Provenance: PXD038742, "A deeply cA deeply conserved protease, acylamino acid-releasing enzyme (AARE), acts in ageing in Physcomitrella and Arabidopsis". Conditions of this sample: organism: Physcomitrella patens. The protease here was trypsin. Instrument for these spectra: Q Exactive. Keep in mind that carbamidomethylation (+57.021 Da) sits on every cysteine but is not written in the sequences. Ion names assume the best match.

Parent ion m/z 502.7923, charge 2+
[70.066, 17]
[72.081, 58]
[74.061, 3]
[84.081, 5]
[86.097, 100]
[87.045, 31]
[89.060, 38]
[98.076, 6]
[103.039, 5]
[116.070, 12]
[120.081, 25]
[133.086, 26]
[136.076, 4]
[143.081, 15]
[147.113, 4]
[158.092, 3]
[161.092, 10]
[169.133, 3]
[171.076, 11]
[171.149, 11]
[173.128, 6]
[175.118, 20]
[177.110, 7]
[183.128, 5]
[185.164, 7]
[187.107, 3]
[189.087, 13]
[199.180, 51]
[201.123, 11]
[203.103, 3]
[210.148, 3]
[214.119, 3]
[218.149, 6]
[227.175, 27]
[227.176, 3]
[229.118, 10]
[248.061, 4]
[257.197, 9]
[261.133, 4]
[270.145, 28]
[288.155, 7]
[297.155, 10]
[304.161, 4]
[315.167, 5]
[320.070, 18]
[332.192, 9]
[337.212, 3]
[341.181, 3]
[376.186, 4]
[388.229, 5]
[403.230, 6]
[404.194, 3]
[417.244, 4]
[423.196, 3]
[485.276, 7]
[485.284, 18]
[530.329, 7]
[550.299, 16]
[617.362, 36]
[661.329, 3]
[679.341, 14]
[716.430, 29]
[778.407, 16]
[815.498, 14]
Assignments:
* 147.113 = y1 +K
* 218.149 = y2 +A
* 332.192 = y3 +N
* 403.230 = y4 +A
* 550.299 = y5 +F
* 679.341 = y6 +E
* 778.407 = y7 +V
* 227.176 = b2 +LL
* 201.123 = y2-NH3
* 315.167 = y3-NH3
* 661.329 = y6-H2O
* 199.180 = a2
* 376.186 = internal VEF
* 404.194 = internal FANA
* 72.081 = Imm-V
* 84.081 = Imm-K-NH3
* 86.097 = Imm-L/I
* 120.081 = Imm-F
Possible peptides:
1) LLVEFANAK, probability 99%
Modifications: none
Calculated mass: 1003.5702 Da
Backbone bonds with an ion: 7 of 8
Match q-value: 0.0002
Neutral mass: 1003.570 Da
Residues whose order the peaks leave open: none